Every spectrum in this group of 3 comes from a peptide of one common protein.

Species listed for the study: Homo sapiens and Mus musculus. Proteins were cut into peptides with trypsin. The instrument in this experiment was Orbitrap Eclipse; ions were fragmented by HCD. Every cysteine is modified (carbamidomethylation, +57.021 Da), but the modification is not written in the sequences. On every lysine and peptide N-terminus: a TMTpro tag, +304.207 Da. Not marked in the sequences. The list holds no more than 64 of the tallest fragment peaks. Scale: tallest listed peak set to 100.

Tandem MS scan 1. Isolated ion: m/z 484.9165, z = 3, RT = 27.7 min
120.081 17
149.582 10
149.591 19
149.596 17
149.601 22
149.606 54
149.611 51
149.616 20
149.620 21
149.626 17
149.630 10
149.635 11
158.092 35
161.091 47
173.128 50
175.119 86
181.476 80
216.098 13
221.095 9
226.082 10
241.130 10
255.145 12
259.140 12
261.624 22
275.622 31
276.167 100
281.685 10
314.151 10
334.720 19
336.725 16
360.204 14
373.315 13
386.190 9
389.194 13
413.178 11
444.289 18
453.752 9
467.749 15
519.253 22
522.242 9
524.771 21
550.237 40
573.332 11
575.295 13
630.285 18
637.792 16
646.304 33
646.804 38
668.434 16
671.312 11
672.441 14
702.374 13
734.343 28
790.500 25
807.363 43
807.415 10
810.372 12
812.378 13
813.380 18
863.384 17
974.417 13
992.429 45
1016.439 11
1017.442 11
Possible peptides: {"REESQNETR": 0.99}
Ions assigned:
- y1-NH3+, 158.092
- y1+, 175.119
- y2-NH3+, 259.140
- y2+, 276.167
- b3++, 360.204
- b5++, 467.749
- y4+, 519.253
- b6++, 524.771
- b2-NH3+, 573.332
- y5-NH3+, 630.285
- b3-NH3+, 702.374
- y6+, 734.343
- y7+, 863.384
- y8-H2O+, 974.417
- y8+, 992.429

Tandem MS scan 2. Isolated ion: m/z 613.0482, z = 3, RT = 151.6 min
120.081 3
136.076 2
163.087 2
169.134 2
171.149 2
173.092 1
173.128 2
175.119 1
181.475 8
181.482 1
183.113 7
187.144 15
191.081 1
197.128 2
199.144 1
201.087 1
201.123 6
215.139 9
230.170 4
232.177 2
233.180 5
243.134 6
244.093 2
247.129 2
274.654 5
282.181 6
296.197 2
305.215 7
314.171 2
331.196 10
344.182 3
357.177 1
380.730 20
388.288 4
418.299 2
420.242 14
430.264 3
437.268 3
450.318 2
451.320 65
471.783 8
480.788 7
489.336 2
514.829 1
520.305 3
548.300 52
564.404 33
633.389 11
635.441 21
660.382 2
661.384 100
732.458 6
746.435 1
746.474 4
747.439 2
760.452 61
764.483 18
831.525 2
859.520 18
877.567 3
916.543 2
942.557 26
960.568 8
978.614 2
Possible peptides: {"DQLVVTIEALK": 0.99}
Ions assigned:
- int. VV-CO, 171.149
- int. EA-CO, 173.092
- int. VT-CO, 173.128
- int. VT-H2O, 183.113
- int. TI-CO, 187.144
- int. TI-H2O, 197.128
- int. VV, 199.144
- int. EA, 201.087
- int. VT, 201.123
- int. TI, 215.139
- int. IE, 243.134
- whole tag, 305.215
- int. IEA, 314.171
- int. TIE, 344.182
- b1+, 420.242
- y1+, 451.320
- a2+, 520.305
- b2+, 548.300
- y2+, 564.404
- a3+, 633.389
- y3+, 635.441
- b3+, 661.384
- a4+, 732.458
- y4-H2O+, 746.474
- b4+, 760.452
- y4+, 764.483
- a5+, 831.525
- b5+, 859.520
- y5+, 877.567
- b6-H2O+, 942.557
- b6+, 960.568
- y6+, 978.614

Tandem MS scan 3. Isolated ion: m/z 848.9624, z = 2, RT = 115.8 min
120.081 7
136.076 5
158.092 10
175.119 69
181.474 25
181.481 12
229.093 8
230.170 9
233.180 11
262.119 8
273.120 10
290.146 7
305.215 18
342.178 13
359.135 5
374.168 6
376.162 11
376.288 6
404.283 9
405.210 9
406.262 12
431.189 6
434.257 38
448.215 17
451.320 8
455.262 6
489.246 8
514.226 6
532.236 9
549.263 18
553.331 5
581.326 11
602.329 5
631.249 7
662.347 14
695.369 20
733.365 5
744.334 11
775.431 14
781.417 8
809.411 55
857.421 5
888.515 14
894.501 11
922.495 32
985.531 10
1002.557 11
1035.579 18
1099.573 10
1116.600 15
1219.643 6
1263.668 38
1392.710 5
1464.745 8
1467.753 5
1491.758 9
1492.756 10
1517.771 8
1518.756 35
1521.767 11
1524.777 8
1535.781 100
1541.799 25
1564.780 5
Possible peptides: {"EFNNLLITGTDR": 0.99}
Ions assigned:
- F immonium, 120.081
- y1-NH3+, 158.092
- y1+, 175.119
- int. NN, 229.093
- int. FN, 262.119
- y2-NH3+, 273.120
- y2+, 290.146
- whole tag, 305.215
- int. NNL, 342.178
- y3-NH3+, 374.168
- int. FNN, 376.162
- a1+, 406.262
- y4-NH3+, 431.189
- b1+, 434.257
- y4+, 448.215
- int. NNLL, 455.262
- int. FNNL, 489.246
- y5-NH3+, 532.236
- y5+, 549.263
- a2+, 553.331
- b2+, 581.326
- y6+, 662.347
- b3+, 695.369
- y7+, 775.431
- a4+, 781.417
- b4+, 809.411
- y8+, 888.515
- a5+, 894.501
- b5+, 922.495
- y9-NH3+, 985.531
- y9+, 1002.557
- b6+, 1035.579
- y10-NH3+, 1099.573
- y10+, 1116.600
- y11+, 1263.668

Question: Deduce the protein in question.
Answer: Liprin-alpha 1 (Ppfia1, B8QI33, Mus musculus).

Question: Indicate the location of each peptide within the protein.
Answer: DQLVVTIEALK (522-532), REESQNETR (1103-1111), EFNNLLITGTDR (1178-1189).

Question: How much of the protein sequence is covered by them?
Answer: 32 of 1267 residues; coverage 3%.